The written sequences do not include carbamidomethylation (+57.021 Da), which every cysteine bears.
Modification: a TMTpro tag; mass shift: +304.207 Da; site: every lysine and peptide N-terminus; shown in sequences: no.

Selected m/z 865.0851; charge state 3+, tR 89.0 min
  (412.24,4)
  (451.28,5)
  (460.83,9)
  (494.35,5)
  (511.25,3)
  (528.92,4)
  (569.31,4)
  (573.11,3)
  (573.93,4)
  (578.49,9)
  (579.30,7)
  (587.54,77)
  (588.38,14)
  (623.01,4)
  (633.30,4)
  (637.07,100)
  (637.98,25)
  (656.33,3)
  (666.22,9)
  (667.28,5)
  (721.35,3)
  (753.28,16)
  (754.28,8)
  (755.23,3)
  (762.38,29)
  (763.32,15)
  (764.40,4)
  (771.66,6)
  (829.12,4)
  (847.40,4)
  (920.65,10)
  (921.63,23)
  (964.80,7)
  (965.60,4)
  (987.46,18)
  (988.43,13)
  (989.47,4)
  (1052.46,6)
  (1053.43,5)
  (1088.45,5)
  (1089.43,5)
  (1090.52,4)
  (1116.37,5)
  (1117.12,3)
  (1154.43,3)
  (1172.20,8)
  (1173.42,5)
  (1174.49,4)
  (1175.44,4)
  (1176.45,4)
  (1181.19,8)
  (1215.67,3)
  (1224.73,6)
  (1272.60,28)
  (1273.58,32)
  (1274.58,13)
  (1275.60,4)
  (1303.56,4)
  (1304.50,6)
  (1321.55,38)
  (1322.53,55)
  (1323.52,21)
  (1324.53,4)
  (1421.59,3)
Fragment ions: y6 666.22 | y7 +S 753.28 | y9 +WI 1052.46 | y12 +PAT 1321.55 | b3 +AQE 633.30 | b4 +E 762.38 | b6 +PQ 987.46 | b7++ +W 587.54 | b8 +V 1272.60 | b8++ 637.07 | y12-H2O 1303.56 | y12-NH3 1304.50 | y6 13C 667.28 | y7 13C 754.28 | b4 13C 763.32 | b6 13C 988.43 | y9 13C 1053.43
Hits:
#1 AQEEPQWVPATWISSDTESQ [0.99]
PTMs: only the fixed ones
Chemical formula: C108[13C]7H170N26[15N]2O40
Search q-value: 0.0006
Protein: MAGUK p55 subfamily member 4 (MPP4, Q96JB8)
Taxon: Homo sapiens
Neutral mass: 2592.233 Da
Order taken from the database: A1-E3, P5-Q6, P9-T11, W12-I13, S15-Q20

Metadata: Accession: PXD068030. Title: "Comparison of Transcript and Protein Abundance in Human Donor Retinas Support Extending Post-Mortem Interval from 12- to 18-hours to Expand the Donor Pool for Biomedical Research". This sample is of Homo sapiens origin. Experimental condition: material: retina (macular punch inferior to fovea); mixed in multiplex: post-mortem interval 12 h and 18 h, 7 donors; fraction: high pH fraction 21% acetonitrile. Proteins were digested with trypsin. Fragmentation: CID; instrument: Orbitrap Eclipse. Fragment m/z values are accurate only to about 0.5.